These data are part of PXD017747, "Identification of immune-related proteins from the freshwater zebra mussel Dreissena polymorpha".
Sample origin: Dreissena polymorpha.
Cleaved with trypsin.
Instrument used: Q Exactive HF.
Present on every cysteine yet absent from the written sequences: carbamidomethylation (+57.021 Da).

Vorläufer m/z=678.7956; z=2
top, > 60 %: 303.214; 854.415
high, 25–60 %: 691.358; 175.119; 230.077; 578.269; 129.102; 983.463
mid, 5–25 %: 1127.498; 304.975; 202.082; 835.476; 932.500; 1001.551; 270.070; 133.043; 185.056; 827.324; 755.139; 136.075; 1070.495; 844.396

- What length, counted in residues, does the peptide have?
  11 residues in total.

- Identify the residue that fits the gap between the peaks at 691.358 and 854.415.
  Observed difference: 163.057. Matching residue: tyrosine (Y). Residue mass: 163.063.

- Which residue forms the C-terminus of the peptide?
  Arginine, R.

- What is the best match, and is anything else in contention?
  NDGSEYICDKR (0.99)

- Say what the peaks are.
  175.12 y1, 303.21 y2, 578.27 y4, 691.36 y5, 854.42 y6, 983.46 y7, 1070.50 y8, 1127.50 y9, 230.08 b2, 270.07 b3-NH3, 202.08 a2, 133.04 immonium C(cam), 136.08 immonium Y

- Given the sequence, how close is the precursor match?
  The theoretical m/z is 678.7961, which gives an error of -0.7 ppm.